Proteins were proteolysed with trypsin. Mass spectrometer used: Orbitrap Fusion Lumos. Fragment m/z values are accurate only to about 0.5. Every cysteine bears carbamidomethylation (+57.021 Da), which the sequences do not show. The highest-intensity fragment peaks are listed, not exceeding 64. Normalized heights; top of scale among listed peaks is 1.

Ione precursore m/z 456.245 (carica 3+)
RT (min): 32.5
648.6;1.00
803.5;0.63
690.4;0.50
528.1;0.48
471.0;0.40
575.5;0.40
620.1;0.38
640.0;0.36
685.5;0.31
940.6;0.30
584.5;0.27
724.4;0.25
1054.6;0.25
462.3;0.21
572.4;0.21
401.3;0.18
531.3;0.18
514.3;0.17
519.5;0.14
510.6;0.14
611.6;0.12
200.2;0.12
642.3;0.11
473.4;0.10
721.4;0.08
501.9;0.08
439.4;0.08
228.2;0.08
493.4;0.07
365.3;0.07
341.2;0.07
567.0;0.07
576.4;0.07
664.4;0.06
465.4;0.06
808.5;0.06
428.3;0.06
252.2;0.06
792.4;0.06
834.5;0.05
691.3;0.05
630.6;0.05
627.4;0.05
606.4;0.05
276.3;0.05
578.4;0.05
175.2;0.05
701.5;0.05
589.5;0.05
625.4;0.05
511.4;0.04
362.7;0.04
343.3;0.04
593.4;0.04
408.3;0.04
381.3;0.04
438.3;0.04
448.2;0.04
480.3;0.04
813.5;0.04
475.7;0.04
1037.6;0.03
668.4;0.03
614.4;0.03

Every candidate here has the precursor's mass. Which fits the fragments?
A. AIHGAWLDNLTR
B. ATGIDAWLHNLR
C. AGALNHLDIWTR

Answer C: AGALNHLDIWTR.

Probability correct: 99%
What each peak is: 175.2 -> y1, 276.3 -> y2, 462.3 -> y3, 575.5 -> y4, 690.4 -> y5, 803.5 -> y6, 940.6 -> y7, 471.0 -> y7^2, 1054.6 -> y8, 528.1 -> y8^2, 584.5 -> y9^2, 620.1 -> y10^2, 648.6 -> y11^2, 200.2 -> b3, 792.4 -> b8, 1037.6 -> y8-NH3, 576.4 -> y4 isotope, 691.3 -> y5 isotope